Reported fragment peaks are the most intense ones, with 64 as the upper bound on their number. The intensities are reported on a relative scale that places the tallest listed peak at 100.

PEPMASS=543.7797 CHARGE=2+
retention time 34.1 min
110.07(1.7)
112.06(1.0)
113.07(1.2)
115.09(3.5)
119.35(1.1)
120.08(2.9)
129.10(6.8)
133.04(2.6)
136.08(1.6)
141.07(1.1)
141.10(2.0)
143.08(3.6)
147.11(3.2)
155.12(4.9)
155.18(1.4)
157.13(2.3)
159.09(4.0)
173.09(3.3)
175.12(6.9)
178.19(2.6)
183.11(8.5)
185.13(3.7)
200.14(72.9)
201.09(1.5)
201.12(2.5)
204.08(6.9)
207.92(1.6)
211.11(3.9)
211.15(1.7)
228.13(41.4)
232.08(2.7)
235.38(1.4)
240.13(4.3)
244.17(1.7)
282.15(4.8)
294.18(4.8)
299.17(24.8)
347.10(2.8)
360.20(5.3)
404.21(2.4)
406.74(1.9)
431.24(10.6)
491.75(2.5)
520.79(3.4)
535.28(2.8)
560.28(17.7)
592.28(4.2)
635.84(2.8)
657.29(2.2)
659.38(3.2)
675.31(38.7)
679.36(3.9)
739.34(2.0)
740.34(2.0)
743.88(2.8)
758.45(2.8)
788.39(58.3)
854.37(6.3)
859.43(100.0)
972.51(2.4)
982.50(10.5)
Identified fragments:
175.12 y_1
360.20 y_3
431.24 y_4
560.28 y_5
675.31 y_6
788.39 y_7
859.43 y_8
972.51 y_9
228.13 b_2
299.17 b_3
657.29 y_6-H2O
211.11 b_2-NH3
282.15 b_3-NH3
200.14 a_2
157.13 LA-CO internal
173.09 EA-CO internal
185.13 LA internal
201.09 EA internal
ID: NLALDEAGQR
Est. probability: 0.99
PTMs: none | Chemical formula: C44H75N15O17 | Calculated monoisotopic mass: 1085.5465 Da | Mass error: -1.6 ppm | Share of listed intensity explained: 74% | Backbone bonds with an ion: 8 of 9 | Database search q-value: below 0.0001 | Protein: Plasma membrane ascorbate-dependent reductase CYBRD1 (CYBRD1, Q53TN4) | Species: Homo sapiens | Observed mass: 1085.545 Da | Residues whose order the peaks leave open: G8-Q9

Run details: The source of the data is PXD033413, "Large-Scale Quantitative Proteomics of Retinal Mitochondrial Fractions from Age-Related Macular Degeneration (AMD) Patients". Organism of origin: Homo sapiens. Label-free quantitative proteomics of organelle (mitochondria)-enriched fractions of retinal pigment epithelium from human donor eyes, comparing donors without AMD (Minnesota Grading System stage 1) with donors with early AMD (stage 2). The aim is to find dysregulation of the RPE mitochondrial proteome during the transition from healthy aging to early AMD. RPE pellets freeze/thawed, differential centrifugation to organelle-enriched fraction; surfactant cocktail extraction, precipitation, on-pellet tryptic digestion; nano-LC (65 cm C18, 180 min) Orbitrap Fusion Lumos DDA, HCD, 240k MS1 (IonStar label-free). The protease used was trypsin. Data were collected on Orbitrap Fusion Lumos.